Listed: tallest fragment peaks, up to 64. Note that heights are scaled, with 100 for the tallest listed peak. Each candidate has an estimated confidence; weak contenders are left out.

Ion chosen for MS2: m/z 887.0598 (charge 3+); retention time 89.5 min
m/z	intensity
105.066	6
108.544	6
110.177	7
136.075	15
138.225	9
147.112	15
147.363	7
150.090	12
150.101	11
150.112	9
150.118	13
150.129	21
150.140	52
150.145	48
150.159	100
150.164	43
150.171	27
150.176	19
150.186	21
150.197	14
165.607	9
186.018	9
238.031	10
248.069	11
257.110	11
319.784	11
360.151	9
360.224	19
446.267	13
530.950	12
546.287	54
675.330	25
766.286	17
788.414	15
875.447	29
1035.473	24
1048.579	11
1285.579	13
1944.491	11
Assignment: SC[Carbamidomethyl]NTGYTLVGSSFSYC[Carbamidomethyl]SLEGENVK, 90%
Modifications: carbamidomethylation on C2 and carbamidomethylation on C16
Chemical formula: C112H171N29O42S2
Monoisotopic mass: 2658.1578 Da
Precursor mass error: -0.1 ppm
Share of listed intensity explained: 31%
Observed mass: 2658.158 Da
Specificity: one end was not made by the enzyme
Peak annotations:
105.066	6	?
108.544	6	?
110.177	7	?
136.075	15	imm(Y)
138.225	9	?
147.112	15	y1
147.363	7	?
150.090	12	?
150.101	11	?
150.112	9	?
150.118	13	?
150.129	21	?
150.140	52	?
150.145	48	?
150.159	100	?
150.164	43	?
150.171	27	?
150.176	19	?
150.186	21	?
150.197	14	?
165.607	9	?
186.018	9	?
238.031	10	?
248.069	11	b2
257.110	11	?
319.784	11	?
360.151	9	?
360.224	19	y3
446.267	13	?
530.950	12	?
546.287	54	y5
675.330	25	y6
766.286	17	b7-H2O
788.414	15	y7
875.447	29	y8
1035.473	24	y9
1048.579	11	?
1285.579	13	y11
1944.491	11	?

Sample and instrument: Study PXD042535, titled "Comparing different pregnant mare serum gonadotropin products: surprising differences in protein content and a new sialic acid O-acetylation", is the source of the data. The sample under study is from Equus caballus. Sample details: material: pregnant mare serum gonadotropin product; product: company C. Digestion of the proteins employed trypsin. MS used: Q Exactive.